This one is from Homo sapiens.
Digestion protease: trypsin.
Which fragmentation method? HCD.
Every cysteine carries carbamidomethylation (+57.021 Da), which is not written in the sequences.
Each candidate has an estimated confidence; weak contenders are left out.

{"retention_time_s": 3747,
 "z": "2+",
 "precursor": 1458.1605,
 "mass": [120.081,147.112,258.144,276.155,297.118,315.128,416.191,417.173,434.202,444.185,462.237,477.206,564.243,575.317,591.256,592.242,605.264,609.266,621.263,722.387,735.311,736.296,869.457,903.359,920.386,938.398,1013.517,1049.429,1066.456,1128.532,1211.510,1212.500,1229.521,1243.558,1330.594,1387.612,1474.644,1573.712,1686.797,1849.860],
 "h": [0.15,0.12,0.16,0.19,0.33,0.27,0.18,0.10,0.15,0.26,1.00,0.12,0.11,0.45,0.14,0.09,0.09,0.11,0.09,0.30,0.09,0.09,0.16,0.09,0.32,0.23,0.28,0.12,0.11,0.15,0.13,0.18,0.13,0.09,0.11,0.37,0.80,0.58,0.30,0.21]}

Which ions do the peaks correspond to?
y1 +K (147.11) | y2 +E (276.16) | y3 +W (462.24) | y4 +I (575.32) | y5 +F (722.39) | y6 +F (869.46) | y9 +DGS (1128.53) | y10 +D (1243.56) | y11 +S (1330.59) | y12 +G (1387.61) | y13 +S (1474.64) | y14 +V (1573.71) | y15 +I (1686.80) | y16 +Y (1849.86) | b3 +EAN (315.13) | b5 +FF (609.27) | b9 (938.40) | b10 +Q (1066.46) | b11 +Y (1229.52) | y2-H2O (258.14) | b3-H2O (297.12) | b4-H2O (444.19) | b5-H2O (591.26) | b5-NH3 (592.24) | b7-H2O (735.31) | b7-NH3 (736.30) | b9-H2O (920.39) | b10-NH3 (1049.43) | b11-H2O (1211.51) | b11-NH3 (1212.50) | int NAQY (477.21) | immonium F (120.08)

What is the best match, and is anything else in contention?
* EANFFGSNAQYIVSGSDDGSFFIWEK (99%)

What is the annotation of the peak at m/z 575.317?
The ion at m/z 575.317 is y4, corresponding to the last 4 residues (IWEK), charge 1+.